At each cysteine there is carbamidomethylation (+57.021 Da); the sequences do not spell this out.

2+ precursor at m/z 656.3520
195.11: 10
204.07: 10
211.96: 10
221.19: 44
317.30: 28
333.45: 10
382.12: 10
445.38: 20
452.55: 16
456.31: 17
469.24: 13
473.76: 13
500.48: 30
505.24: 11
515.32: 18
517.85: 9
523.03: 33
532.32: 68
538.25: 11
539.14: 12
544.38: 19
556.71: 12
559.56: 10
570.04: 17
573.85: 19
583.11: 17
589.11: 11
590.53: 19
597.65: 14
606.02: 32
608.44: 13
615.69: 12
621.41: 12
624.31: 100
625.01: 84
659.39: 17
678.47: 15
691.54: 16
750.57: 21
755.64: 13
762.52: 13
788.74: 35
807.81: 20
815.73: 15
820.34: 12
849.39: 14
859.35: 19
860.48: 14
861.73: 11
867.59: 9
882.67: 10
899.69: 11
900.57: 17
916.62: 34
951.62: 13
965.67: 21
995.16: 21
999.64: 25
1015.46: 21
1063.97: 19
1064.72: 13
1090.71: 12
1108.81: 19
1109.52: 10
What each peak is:
y2: 204.07
a2: 221.19
y3: 317.30
y4: 445.38
y9++: 532.32
y10++: 606.02
y6: 659.39
y7: 788.74
b7-H2O: 849.39
b7: 867.59
y8: 916.62
b9-H2O: 1090.71
b9: 1108.81
Peptide: TFM[Oxidation]QETLKLGK (prob. 0.99)
Elemental formula: C58H98N14O18S
Calculated mass: 1310.6904 Da
Precursor mass error: -0.7 ppm
Explained intensity: 27%
Backbone bonds with an ion: 8 of 10
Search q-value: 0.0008
Species: Sus scrofa
Measured neutral mass: 1310.689 Da
Order not fixed by the main ion series: T6-L7, G10-K11

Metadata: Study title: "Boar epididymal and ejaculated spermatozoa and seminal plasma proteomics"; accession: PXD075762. Biological source: Sus scrofa domesticus. Sample details: strain: Pietrain; material: epididymal spermatozoa; health: mature fertile; fraction: gel band 16; extract: SDS extraction, SDS-PAGE in-gel tryptic digest. Peptides were generated by digestion with trypsin. Data were collected with CID fragmentation on LTQ Orbitrap Velos. MS2 resolution: low (0.5 m/z tolerance).